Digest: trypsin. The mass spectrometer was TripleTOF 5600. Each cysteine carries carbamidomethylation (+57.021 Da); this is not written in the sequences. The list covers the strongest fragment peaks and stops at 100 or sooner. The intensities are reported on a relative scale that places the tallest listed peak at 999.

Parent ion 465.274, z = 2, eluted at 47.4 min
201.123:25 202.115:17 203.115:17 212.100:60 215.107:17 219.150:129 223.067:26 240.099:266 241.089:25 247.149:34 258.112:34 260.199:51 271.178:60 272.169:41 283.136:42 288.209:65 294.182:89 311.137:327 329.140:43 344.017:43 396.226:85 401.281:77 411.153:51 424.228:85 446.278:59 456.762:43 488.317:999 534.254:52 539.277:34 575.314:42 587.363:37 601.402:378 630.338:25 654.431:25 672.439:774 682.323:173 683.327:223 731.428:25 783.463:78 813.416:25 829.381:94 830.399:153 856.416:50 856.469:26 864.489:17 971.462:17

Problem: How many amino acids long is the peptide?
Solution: Its length is 8 residues.

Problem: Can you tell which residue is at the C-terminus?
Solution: R, that is, arginine.

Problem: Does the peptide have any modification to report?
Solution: No, none to report.

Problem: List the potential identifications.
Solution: EQAISLLR
Posterior probability: 99%

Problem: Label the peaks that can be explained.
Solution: {"201.12": "int. IS", "240.10": "b2-H2O+", "258.11": "b2+", "271.18": "y2-NH3+", "311.14": "b3-H2O+", "329.14": "b3+", "401.28": "y3+", "456.76": "parent-NH3++", "488.32": "y4+", "601.40": "y5+", "654.43": "y6-H2O+", "672.44": "y6+", "783.46": "y7-NH3+"}

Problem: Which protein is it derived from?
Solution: Tensin 1b (A0A8K9X224), residues 1648 to 1655; it is shared, with other genes numbering 22.